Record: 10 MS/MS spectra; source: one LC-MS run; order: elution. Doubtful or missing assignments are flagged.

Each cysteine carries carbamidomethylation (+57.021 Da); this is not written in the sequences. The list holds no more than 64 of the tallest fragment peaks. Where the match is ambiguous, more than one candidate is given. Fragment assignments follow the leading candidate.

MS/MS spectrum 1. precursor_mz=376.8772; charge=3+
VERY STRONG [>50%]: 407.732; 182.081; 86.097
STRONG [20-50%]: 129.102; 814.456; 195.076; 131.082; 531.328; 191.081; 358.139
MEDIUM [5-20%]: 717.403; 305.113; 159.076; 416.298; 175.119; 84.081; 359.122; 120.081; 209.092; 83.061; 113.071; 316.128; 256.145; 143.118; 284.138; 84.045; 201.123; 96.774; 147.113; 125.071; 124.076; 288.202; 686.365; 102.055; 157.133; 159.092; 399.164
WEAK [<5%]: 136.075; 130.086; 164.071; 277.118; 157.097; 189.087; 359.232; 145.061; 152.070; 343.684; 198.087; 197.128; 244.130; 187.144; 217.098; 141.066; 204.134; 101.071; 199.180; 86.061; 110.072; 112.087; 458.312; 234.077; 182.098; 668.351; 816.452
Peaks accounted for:
- 84.081: Imm-K-NH3
- 86.097: Imm-L/I
- 112.087: Imm-R-NH3
- 129.102: y1-H2O
- 130.086: y1-NH3
- 131.082: a2
- 141.066: b2-H2O
- 145.061: int(SG)
- 147.113: y1
- 157.097: int(GV)
- 159.076: b2
- 159.092: Imm-W
- 197.128: int(VP)
- 198.087: b3-H2O
- 244.130: int(SGV)
- 256.145: int(PW-CO)
- 284.138: int(PW)
- 399.164: int(PWD)
- 407.732: y6 2+
- 416.298: y3
- 531.328: y4
- 668.351: int(PWDLR)
- 717.403: y5
- 814.456: y6
What it could be:
* ASGVPWDLRK | 0.99
Elemental formula: C51H81N15O14
Precursor error: +0.9 ppm
Intensity explained: 52%

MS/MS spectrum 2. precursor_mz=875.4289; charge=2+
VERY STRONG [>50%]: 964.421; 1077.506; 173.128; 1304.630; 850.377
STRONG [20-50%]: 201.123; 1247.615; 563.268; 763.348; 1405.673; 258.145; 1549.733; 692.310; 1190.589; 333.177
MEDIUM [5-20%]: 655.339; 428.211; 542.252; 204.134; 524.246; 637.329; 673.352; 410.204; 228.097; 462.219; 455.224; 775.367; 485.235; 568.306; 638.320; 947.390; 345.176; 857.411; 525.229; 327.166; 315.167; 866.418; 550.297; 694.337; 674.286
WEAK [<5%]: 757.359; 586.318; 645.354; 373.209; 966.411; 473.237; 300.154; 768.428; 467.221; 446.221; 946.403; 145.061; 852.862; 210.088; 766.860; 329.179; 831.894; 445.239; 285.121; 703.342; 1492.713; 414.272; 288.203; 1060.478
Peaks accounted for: no ion series assigned
What it could be: unassigned

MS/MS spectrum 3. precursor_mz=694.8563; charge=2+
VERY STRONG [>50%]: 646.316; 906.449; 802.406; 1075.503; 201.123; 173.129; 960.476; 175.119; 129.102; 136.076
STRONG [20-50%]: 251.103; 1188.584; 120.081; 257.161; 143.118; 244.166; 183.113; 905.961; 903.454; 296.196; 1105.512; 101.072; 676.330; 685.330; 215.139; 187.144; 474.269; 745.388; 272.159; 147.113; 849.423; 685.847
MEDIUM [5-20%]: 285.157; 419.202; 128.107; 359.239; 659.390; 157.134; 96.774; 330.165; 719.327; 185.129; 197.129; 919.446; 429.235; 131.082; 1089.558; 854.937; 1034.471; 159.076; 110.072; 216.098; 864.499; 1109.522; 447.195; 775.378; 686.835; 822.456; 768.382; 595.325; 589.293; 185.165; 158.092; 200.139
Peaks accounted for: no ion series assigned
What it could be: not identified

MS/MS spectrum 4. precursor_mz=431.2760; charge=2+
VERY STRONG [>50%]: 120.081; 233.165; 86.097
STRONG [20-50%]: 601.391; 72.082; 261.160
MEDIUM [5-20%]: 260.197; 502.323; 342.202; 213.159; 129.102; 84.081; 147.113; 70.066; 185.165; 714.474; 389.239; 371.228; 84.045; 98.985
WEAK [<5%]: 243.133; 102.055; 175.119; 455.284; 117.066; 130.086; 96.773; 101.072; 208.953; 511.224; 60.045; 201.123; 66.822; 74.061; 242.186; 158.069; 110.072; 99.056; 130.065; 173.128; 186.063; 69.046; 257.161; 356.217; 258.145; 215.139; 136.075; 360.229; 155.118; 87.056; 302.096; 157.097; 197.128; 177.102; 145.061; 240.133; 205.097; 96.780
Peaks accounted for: no ion series assigned
What it could be: unknown

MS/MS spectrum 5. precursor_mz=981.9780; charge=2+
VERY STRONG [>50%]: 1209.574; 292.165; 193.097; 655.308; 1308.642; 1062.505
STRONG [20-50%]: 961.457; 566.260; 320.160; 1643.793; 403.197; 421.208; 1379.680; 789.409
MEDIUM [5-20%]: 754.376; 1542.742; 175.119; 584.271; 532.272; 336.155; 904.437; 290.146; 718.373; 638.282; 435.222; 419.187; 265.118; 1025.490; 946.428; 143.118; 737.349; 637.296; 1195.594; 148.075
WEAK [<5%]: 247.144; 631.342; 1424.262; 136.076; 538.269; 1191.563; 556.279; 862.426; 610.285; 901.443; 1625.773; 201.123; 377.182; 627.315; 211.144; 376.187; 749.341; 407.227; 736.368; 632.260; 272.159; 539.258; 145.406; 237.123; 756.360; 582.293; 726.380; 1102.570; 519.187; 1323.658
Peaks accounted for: no ion series assigned
What it could be: none found

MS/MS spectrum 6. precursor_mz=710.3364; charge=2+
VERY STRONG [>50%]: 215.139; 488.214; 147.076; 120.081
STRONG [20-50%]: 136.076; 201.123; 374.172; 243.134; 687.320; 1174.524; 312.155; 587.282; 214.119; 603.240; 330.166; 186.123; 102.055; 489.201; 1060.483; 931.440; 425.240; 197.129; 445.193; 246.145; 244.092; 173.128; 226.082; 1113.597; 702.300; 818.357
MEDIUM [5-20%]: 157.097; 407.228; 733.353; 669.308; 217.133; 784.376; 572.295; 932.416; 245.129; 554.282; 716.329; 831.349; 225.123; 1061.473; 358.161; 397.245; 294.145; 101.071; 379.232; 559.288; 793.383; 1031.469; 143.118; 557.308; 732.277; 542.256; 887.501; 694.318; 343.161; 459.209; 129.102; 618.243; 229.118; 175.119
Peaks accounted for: no ion series assigned
What it could be: no peptide assigned

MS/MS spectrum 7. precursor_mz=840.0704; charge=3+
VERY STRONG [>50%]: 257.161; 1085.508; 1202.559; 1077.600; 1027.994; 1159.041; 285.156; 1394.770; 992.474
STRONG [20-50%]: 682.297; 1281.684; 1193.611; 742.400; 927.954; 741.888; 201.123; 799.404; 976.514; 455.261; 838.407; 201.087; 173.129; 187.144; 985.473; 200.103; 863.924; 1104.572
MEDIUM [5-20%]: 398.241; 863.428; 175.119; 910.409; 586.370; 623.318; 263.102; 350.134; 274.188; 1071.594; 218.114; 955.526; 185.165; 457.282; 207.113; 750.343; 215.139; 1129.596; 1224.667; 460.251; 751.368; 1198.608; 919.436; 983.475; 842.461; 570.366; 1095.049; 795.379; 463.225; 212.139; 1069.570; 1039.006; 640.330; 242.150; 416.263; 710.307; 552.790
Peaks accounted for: no ion series assigned
What it could be: unidentified

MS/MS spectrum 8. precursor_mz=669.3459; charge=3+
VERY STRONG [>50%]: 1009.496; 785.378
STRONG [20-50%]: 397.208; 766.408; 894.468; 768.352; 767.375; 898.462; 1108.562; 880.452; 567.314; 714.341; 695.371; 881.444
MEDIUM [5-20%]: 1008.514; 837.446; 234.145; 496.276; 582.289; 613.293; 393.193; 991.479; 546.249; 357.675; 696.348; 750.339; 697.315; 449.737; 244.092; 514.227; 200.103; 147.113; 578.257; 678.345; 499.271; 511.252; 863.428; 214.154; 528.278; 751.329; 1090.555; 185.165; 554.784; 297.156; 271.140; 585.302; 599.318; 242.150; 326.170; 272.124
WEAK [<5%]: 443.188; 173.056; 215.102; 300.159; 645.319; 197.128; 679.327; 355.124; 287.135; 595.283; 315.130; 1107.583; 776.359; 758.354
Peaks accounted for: no ion series assigned
What it could be: no peptide assigned

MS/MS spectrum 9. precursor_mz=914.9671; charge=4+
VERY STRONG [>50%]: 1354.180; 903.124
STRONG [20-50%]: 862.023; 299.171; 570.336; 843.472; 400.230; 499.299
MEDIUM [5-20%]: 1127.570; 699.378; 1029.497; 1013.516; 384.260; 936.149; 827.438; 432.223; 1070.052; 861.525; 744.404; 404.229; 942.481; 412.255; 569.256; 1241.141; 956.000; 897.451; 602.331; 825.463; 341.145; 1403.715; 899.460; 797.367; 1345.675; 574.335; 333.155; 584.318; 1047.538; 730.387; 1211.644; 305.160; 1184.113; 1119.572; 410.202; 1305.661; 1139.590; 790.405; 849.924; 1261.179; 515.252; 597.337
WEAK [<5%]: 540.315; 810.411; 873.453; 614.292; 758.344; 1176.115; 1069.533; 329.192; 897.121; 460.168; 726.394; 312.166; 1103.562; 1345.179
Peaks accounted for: no ion series assigned
What it could be: no peptide assigned

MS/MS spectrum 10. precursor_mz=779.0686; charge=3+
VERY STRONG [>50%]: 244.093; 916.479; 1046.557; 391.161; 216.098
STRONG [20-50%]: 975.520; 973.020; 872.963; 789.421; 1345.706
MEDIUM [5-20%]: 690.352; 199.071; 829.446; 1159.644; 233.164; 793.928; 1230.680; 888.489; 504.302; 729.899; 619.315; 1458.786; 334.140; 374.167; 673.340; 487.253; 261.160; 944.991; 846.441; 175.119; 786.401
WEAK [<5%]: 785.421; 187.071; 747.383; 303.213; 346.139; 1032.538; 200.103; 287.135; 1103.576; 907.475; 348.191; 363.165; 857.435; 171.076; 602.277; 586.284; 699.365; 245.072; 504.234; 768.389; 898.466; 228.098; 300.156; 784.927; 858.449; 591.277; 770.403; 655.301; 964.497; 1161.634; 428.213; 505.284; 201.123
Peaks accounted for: no ion series assigned
What it could be: no confident match

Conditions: The sample: organism: Synechococcus; treatment: cyanophage infection. Enzyme used for proteolysis: trypsin. Mass spectrometer Q Exactive, fragmentation HCD.